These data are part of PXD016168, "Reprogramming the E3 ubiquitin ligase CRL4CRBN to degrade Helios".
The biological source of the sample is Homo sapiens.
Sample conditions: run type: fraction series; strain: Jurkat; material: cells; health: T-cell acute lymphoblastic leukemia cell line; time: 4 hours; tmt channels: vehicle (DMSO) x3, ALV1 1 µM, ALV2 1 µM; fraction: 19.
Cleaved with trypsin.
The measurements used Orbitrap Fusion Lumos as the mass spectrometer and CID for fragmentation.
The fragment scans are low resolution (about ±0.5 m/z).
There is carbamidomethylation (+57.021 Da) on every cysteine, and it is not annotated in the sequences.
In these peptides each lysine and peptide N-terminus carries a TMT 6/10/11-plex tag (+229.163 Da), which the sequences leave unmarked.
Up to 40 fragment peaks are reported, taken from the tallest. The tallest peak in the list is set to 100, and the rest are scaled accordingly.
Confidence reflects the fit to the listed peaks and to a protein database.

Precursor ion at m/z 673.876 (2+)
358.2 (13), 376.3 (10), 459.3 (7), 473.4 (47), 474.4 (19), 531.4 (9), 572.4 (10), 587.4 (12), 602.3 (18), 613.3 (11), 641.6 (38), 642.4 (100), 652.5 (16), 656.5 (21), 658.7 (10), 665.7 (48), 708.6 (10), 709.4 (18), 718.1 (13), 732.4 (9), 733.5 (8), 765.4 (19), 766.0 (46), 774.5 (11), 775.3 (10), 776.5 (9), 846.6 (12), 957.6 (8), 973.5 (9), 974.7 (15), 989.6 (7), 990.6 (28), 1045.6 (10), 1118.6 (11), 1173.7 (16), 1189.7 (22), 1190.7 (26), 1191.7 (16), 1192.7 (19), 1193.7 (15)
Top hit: QTLCLQAQR [good]
Modified residues: only the fixed ones
Formula: C53[13C]4H100N17[15N]O17S
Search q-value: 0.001
From protein: WASH complex subunit 2A (WASHC2A, Q641Q2)
Protein positions: 591-599
Organism: Homo sapiens
Residues the ladder does not order: L5-Q6, A7-R9
Matched peaks: 989.6 is y8 | 358.2 is b1 +Q | 459.3 is b2 +T | 572.4 is b3 +L | 732.4 is b4 +C | 973.5 is b6 +LQ | 665.7 is precursor-NH3 2+